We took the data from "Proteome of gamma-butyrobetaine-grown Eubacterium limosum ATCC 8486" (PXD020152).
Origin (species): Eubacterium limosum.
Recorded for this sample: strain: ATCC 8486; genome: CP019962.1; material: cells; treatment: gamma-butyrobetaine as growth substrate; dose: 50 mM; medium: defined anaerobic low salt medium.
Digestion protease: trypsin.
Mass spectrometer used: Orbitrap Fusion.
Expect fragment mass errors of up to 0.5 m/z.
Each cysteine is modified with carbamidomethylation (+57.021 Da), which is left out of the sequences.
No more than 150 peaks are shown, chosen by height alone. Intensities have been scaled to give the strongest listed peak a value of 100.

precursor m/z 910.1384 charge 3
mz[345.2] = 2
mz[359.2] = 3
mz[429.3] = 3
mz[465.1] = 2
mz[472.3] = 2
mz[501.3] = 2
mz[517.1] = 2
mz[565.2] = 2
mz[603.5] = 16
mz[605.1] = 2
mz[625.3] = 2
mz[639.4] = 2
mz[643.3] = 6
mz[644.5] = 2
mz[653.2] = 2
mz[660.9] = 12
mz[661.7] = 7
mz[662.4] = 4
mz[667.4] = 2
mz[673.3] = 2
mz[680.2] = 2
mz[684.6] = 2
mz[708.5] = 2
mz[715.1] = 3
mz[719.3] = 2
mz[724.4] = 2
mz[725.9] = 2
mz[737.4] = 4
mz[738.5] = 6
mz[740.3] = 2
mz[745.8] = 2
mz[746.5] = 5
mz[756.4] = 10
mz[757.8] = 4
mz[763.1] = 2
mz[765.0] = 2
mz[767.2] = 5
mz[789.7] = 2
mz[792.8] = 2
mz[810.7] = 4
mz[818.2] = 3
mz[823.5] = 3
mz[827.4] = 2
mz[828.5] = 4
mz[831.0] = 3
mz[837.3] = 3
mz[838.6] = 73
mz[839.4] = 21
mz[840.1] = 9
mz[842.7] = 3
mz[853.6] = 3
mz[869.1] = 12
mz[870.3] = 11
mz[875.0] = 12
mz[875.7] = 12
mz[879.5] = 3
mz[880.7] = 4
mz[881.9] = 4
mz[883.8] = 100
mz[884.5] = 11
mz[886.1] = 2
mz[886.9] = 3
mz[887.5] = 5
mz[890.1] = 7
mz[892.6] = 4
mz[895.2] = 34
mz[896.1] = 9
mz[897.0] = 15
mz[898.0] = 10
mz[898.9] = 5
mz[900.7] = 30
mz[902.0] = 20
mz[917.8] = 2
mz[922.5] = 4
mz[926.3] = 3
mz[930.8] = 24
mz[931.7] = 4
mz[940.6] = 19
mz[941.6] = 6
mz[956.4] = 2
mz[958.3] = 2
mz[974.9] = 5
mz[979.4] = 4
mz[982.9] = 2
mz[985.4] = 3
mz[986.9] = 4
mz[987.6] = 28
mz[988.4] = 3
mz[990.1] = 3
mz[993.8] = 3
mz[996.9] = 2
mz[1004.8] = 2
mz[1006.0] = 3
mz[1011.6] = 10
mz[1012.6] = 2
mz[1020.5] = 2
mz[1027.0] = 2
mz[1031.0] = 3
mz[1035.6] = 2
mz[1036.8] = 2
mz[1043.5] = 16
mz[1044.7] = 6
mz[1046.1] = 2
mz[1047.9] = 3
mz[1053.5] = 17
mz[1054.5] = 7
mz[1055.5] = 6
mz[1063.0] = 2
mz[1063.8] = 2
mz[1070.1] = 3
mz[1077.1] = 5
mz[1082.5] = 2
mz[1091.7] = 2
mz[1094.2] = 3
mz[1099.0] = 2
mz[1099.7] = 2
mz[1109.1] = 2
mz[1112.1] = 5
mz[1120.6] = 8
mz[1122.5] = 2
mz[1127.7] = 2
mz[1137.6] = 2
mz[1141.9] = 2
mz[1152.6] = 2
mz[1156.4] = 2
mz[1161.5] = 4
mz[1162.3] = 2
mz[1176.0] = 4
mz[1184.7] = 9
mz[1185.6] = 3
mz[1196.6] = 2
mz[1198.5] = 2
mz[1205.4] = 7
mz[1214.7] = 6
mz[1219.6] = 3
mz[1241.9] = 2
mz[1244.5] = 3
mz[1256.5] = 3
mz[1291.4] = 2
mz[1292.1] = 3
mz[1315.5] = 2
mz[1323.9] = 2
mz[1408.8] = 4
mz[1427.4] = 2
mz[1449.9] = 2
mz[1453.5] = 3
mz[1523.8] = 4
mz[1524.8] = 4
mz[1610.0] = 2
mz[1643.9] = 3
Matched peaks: y5 = 603.5, y9 = 979.4, y12^2 = 660.9, y16^2 = 838.6, y17^2 = 895.2, y18^2 = 930.8, y20^2 = 1043.5, b7 = 756.4, b9 = 940.6, b10 = 1053.5, b14 = 1408.8, b15 = 1523.8, b17^2 = 875.7, b23^2 = 1184.7, b7-H2O = 738.5, b9 iso1 = 941.6, b10 iso1 = 1054.5, b15 iso1 = 1524.8
Sequence: IDVDTVILAIGQGIDPEGM[+15.9949]DGLELTK (45%) or IDVDTVILAIGQGIDPEGM[+15.9949]DGIELTK (45%)